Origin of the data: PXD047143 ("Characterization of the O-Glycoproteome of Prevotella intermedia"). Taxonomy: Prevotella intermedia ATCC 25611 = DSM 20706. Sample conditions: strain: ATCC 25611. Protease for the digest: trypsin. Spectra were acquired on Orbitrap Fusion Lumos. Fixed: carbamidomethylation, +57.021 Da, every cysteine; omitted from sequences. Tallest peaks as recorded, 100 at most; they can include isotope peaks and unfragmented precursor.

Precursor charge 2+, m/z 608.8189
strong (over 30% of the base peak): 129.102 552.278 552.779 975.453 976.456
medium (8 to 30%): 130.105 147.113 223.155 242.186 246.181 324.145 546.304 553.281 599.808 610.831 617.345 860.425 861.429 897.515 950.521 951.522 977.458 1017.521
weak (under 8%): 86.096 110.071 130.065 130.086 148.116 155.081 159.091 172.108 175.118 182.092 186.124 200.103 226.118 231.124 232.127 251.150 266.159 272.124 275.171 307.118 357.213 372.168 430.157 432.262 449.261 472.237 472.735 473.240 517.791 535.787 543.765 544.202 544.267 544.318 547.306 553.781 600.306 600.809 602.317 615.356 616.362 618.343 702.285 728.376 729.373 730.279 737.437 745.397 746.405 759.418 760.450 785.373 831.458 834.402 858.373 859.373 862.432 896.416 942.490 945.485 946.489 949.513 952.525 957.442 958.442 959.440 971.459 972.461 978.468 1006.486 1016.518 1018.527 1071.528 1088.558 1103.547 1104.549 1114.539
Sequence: IKDDQAGGWVK
How sure: 99%
Other contenders: n/a
PTMs: none
Theoretical neutral mass: 1215.6248 Da
Precursor error: -1.3 ppm
Intensity explained: 66%
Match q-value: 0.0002
Observed mass: 1215.623 Da
Specificity: one end was not made by the enzyme
Stretches of unproven order: none
Marked peaks:
y1	147.113
y2	246.181
y3	432.262
y5	546.304
y6	617.345
y7	745.397
y8	860.425
y9	975.453
y10	1103.547
y10++	552.278
b2	242.186
b3	357.213
b4	472.237
b8	785.373
b9	971.459
y1-H2O	129.102
y1-NH3	130.086
y7-NH3	728.376
y9-H2O	957.442
y10-NH3++	543.765
p-H2O++	599.808
int AGGW	372.168
int DDQA	430.157
immonium L/I	86.096
immonium W	159.091
y1-H2O isotope	130.105
y1 isotope	148.116
b4 isotope	473.240
y10-NH3++ isotope	544.267
y5 isotope	547.306
y10++ isotope	552.779
y10++ 2nd isotope	553.281
y10++ 3rd isotope	553.781
p-H2O++ isotope	600.306
p-H2O++ 2nd isotope	600.809
y6 isotope	618.343
y7-NH3 isotope	729.373
y7 isotope	746.405
y8 isotope	861.429
y8 2nd isotope	862.432
b9 isotope	972.461
y9 isotope	976.456
y9 2nd isotope	977.458
y9 3rd isotope	978.468